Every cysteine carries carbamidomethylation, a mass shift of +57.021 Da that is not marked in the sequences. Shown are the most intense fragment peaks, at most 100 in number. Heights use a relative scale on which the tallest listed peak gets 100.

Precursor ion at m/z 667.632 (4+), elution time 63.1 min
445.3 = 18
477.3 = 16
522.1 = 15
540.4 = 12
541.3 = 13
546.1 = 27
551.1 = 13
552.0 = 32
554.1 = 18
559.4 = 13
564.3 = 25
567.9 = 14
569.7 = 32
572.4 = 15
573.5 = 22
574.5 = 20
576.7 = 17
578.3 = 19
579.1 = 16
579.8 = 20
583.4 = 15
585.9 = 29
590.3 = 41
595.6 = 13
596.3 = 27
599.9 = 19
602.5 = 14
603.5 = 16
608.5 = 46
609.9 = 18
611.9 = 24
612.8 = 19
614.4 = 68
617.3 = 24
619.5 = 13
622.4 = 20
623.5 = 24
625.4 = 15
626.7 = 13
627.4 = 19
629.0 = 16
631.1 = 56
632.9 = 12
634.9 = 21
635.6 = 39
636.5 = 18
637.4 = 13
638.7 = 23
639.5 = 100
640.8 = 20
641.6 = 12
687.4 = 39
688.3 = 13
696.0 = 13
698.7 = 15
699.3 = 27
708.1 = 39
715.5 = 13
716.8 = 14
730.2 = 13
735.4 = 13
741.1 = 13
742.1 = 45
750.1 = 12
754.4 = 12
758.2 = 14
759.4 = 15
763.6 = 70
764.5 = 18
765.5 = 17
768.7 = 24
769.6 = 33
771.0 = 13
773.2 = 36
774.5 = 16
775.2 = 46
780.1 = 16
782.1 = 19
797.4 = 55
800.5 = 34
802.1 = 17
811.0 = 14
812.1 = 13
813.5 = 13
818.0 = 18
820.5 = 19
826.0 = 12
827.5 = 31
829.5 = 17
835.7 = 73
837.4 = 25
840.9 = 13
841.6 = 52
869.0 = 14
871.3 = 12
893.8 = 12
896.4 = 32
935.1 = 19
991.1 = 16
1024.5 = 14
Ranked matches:
#1 DNIRNAQAAIRSSKQTLINKVKAQ (secure, 99%)
Chemical formula: C112H199N39O36; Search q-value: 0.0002; Protein match: Uncharacterized protein C458.02c (SPAC458.02c, Q9P3W6); Protein's organism: Schizosaccharomyces pombe; Observed mass: 2666.499 Da
Peaks accounted for:
- 445.3: y(4)
- 573.5: y(5)
- 687.4: y(6)
- 688.3: y(6) isotope
- 699.3: b(13)++ or b(19)+++
- 742.1: b(20)+++
- 763.6: b(14)++
- 800.5: y(7)
- 827.5: b(15)++
- 991.1: b(18)++

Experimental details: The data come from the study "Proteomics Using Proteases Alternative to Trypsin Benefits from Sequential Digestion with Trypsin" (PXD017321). Species sampled: Schizosaccharomyces pombe OY26. Recorded for this sample: strain: oy26; material: whole cell lysate; extract: in-gel digest with AspN. Digestion enzyme: Asp-N. Spectra were acquired by CID fragmentation; the instrument was LTQ Orbitrap Elite. Fragments were measured at unit resolution, so match them within 0.5 m/z.